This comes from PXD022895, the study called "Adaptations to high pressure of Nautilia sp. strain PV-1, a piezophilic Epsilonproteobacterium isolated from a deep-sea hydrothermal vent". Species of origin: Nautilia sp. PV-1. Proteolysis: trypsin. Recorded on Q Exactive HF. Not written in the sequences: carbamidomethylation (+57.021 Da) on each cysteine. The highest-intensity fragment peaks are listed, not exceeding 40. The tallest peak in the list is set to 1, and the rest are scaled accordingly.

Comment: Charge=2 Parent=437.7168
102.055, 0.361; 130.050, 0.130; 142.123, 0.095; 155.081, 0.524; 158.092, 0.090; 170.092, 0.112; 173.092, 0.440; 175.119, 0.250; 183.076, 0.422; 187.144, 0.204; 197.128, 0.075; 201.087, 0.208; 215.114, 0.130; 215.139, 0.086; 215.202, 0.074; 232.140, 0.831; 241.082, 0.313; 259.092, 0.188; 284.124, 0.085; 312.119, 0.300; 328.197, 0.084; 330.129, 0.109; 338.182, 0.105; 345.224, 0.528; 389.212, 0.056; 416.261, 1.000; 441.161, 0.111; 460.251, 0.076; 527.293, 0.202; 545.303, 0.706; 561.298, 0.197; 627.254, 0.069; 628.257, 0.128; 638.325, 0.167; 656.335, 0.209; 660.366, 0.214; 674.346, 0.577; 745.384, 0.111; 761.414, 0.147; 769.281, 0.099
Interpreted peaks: 102.055 [a1]; 158.092 [y1-NH3]; 173.092 [a2]; 175.119 [y1]; 183.076 [b2-H2O]; 201.087 [b2]; 215.114 [y2-NH3]; 232.140 [y2]; 241.082 [EE-H2O internal]; 259.092 [EE internal]; 312.119 [b3-H2O]; 328.197 [y3-NH3]; 330.129 [b3]; 345.224 [y3]; 416.261 [y4]; 441.161 [b4-H2O]; 527.293 [y5-H2O]; 545.303 [y5]; 656.335 [y6-H2O]; 674.346 [y6]; 745.384 [y7]
First choice: EAEEALGR [high, 99%]
Modifications: none
Formula: C35H59N11O15
Precursor error: -0.2 ppm
Share of listed intensity explained: 73%
Cleavages seen: 7 of 7
From protein: Serine hydroxymethyltransferase (glyA, B9L9J3)
Neutral mass: 873.419 Da